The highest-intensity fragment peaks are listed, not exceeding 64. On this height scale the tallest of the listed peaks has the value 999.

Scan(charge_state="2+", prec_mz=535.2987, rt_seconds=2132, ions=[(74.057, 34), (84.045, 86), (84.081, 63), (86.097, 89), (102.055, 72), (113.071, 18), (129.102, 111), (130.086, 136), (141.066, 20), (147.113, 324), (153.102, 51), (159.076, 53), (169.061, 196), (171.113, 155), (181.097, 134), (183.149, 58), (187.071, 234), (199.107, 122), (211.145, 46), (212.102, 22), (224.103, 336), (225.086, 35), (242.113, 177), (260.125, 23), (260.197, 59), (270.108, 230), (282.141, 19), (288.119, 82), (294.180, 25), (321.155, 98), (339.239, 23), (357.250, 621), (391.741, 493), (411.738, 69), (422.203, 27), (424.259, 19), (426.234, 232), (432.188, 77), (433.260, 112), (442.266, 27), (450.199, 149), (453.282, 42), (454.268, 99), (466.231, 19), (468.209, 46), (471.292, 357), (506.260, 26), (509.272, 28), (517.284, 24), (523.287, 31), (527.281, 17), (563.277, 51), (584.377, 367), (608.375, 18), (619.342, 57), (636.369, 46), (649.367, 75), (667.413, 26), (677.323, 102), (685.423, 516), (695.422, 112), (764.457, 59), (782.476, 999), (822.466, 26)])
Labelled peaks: 147.113 [y1 +K]; 260.197 [y2 +L]; 357.250 [y3 +P]; 471.292 [y4 +N]; 584.377 [y5 +L]; 685.423 [y6 +T]; 782.476 [y7 +P]; 391.741 [y7^2]; 442.266 [y8^2 +T]; 187.071 [b2 +EG]; 288.119 [b3 +T]; 129.102 [y1-H2O]; 130.086 [y1-NH3]; 339.239 [y3-H2O]; 453.282 [y4-H2O]; 454.268 [y4-NH3]; 667.413 [y6-H2O]; 433.260 [y8-H2O^2]; 169.061 [b2-H2O]; 270.108 [b3-H2O]; 468.209 [b5-H2O]; 102.055 [a1]; 159.076 [a2]; 260.125 [a3]; 171.113 [int(TP-CO)]; 181.097 [int(TP-H2O)]; 183.149 [int(PL-CO)]; 199.107 [int(TP)]; 211.145 [int(PL)]; 212.102 [int(NP)]; 426.234 [int(PTLN)]; 523.287 [int(PTLNP)]; 636.369 [int(PTLNPL)]; 84.045 [imm(E-H2O)]; 84.081 [imm(K-NH3)]; 86.097 [imm(L/I)]
Putative peptide: EGTPTLNPLK (confident, 99%)
Modified residues: none; Theoretical neutral mass: 1068.5815 Da; Matched intensity: 78%; Backbone bonds with an ion: 8 of 9; From protein: Nucleoporin Nup159/Nup146 N-terminal domain-containing protein (SMACR_04904, A0A8S8ZPS7); Neutral mass: 1068.583 Da; Stretches of unproven order: E1-G2

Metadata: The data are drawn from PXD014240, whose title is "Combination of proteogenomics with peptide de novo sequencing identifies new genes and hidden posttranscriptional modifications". organism=Sordaria macrospora. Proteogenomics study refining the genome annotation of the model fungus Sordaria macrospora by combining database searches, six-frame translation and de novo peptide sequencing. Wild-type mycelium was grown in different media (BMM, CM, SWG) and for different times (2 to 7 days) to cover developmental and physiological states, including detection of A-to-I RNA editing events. Recorded for this sample: strain: R19027 (wild type); genotype: wild type; genome: PRJNA391581; material: mycelium; time: 7 days; medium: BMM liquid medium; method: trypsin digestion, pH 8. Digestion was done with trypsin.